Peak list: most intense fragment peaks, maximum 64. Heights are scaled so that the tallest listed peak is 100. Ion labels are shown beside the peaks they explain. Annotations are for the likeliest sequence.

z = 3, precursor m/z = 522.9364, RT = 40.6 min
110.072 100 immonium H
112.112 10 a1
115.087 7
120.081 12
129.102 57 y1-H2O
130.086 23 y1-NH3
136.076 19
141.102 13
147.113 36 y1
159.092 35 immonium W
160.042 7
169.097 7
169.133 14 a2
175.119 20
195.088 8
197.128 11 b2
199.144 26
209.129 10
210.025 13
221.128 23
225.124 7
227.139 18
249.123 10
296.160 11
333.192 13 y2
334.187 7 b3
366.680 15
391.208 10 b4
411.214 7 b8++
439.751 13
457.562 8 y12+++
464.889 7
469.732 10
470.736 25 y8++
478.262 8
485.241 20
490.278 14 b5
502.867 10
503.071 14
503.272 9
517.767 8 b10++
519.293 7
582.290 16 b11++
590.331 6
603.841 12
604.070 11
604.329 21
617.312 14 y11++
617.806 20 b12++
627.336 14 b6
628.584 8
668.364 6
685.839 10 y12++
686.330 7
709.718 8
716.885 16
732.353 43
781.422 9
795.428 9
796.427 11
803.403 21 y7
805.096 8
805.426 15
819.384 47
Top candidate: [Delta:H(2)C(2)]-LGHGVHHGVNEAWK
Conf.: fairly high
Not ruled out: none close
Modifications: an acetaldehyde adduct on the N-terminus
Calculated mass: 1565.7851 Da
Error: +1.4 ppm
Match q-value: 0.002
From protein: Suprabasin (SBSN, Q6UWP8)
Position in protein: 368-381
Species: Homo sapiens
Measured neutral mass: 1565.787 Da

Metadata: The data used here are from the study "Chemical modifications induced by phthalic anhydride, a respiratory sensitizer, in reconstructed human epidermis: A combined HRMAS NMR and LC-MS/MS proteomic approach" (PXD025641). Origin (species): Homo sapiens. Recorded for this sample: material: reconstructed human epidermis. Enzyme: trypsin. MS used: Q Exactive HF.